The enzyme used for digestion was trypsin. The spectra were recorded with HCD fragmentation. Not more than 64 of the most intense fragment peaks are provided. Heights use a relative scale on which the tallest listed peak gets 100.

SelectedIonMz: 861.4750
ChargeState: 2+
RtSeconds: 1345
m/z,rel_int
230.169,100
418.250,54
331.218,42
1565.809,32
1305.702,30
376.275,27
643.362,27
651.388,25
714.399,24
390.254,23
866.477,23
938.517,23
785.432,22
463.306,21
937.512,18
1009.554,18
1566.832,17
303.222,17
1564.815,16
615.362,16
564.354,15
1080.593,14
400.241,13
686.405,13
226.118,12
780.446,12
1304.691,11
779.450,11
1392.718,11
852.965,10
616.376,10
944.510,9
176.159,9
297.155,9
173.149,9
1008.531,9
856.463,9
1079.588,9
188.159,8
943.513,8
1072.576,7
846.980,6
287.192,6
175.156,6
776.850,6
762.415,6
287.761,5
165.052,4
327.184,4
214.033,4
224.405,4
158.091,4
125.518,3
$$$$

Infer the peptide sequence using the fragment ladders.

Converting the precursor at m/z 861.4750 (2+) to neutral mass gives 1720.935 Da.

y-ion ladder, read starting at the C-terminus, from H2O plus a proton (19.018):
y1 376.275: +357.257 = K(+229.16)
y2 463.306: +87.031 = S
y3 564.354: +101.048 = T
y4 651.388: +87.034 = S
y5 779.450: +128.062 = Q
y6 866.477: +87.027 = S
y7 937.512: +71.035 = A
y9 1079.588: +142.076 = possibly A + A
y11 1304.691: +225.103 = a gap that may be P + Q (this step gives no order)
MH+ - last y ion: 417.25 = a gap that may be S + T, after taking off the terminal +229.16 (this step gives no order)

From the N-terminus, the b series, with one proton (1.007) as its origin:
b1 331.218: +330.211 = T with the terminal +229.16
b2 418.250: +87.032 = S
b4 643.362: +225.112 = a gap that may be P + Q (this step gives no order)
b5 714.399: +71.037 = A
b6 785.432: +71.033 = A
b7 856.463: +71.031 = A
b8 943.513: +87.050 = S

Combined: (tmt)-TS[gap 225.112]AAASQSTSK(tmt). These steps give only the mass of each gap.

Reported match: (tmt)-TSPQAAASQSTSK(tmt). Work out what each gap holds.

225.112: PQ, 225.111 by calculation
Calculated mass 1720.936 Da; observed 1720.935 Da.

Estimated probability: 99%
What each peak is: 226.118 PQ internal, 230.169 tag ion, 297.155 PQA internal, 303.222 a1, 331.218 b1, 376.275 y1, 390.254 a2, 400.241 b2-H2O, 418.250 b2, 463.306 y2, 564.354 y3, 615.362 a4, 643.362 b4, 651.388 y4, 686.405 a5, 714.399 b5, 762.415 y5-NH3, 779.450 y5, 785.432 b6, 852.965 precursor-NH3++, 856.463 b7, 866.477 y6, 937.512 y7, 943.513 b8, 944.510 b8 isotope, 1079.588 y9, 1304.691 y11